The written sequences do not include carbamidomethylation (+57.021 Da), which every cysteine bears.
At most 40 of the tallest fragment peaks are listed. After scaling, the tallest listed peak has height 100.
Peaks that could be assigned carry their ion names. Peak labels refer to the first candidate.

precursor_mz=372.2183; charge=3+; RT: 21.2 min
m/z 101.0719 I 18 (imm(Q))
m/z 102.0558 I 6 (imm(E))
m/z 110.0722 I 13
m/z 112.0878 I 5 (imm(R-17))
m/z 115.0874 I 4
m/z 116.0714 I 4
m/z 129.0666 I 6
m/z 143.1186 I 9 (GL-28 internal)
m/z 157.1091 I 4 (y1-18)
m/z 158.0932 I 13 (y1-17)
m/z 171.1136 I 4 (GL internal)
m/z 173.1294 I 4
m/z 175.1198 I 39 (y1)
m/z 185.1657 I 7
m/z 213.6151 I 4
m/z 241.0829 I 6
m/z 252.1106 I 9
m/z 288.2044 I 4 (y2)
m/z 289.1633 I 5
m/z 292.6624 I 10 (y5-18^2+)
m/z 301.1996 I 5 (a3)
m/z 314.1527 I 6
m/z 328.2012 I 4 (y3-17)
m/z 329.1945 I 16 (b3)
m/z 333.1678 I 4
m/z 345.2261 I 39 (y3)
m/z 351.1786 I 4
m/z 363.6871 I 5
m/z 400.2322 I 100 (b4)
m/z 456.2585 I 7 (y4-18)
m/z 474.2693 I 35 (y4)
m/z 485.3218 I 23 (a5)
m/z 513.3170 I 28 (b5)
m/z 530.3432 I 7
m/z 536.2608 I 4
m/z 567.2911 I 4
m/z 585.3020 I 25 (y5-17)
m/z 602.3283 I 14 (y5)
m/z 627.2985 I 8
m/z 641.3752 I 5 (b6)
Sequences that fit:
1. RTAALQEGLR	near certain, 99%
Theoretical neutral mass: 1113.6255 Da
Intensity explained: 80%
Source protein: Formimidoyltransferase-cyclodeaminase (FTCD, O95954)
Protein's organism: Homo sapiens
Order taken from the database: R1-A3

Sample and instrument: Sample species: Homo sapiens. Conditions of this sample: method: Q Exactive, LC-MS/MS. The peptides come from proteins digested with trypsin. Fragmentation | HCD.